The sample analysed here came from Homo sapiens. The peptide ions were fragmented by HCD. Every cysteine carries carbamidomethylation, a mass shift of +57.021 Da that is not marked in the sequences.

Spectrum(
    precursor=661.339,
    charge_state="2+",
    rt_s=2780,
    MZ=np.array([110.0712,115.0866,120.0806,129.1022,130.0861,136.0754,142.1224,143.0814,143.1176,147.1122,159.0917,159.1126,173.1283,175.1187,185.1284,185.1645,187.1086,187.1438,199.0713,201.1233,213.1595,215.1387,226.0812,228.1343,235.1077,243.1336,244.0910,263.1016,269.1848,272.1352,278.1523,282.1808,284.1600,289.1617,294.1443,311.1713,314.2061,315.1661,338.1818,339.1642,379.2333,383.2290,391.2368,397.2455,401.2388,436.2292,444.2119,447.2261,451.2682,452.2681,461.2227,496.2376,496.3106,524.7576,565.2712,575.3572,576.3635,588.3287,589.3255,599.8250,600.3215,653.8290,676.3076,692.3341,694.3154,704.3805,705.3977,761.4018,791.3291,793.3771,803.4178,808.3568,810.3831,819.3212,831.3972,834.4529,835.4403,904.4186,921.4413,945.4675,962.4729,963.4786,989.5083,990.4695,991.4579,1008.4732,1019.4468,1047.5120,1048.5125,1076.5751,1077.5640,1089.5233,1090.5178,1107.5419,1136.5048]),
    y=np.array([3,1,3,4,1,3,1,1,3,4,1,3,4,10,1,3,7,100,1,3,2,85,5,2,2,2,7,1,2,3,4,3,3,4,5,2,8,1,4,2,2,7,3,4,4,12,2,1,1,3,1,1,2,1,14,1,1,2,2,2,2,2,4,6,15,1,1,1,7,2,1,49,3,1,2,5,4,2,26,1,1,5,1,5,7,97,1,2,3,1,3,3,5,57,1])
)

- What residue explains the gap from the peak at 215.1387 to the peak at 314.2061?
  The gap comes to 99.0674. The residue that fits is valine (V), residue mass 99.0684.

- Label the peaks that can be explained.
    175.1187 y(1) +R
  289.1617 y(2) +N
  436.2292 y(3) +F
  565.2712 y(4) +E
  694.3154 y(5) +E
  808.3568 y(6) +N
  921.4413 y(7) +L
  461.2227 y(7)^2
  1008.4732 y(8) +S
  1107.5419 y(9) +V
  215.1387 b(2) +TL
  314.2061 b(3) +V
  401.2388 b(4) +S
  272.1352 y(2)-17
  676.3076 y(5)-18
  791.3291 y(6)-17
  904.4186 y(7)-17
  990.4695 y(8)-18
  1089.5233 y(9)-18
  1090.5178 y(9)-17
  383.2290 b(4)-18
  496.3106 b(5)-18
  187.1438 a(2)
  159.1126 internal VS-28
  173.1283 internal SL-28
  185.1645 internal LV-28
  187.1086 internal VS
  201.1233 internal SL
  213.1595 internal LV
  226.0812 internal NE-18
  228.1343 internal LN
  244.0910 internal NE
  315.1661 internal SLN
  120.0806 imm(F)

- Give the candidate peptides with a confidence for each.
  TLVSLNEEFNR
Assignment confidence: almost certain

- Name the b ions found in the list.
  b2, b3 and b4.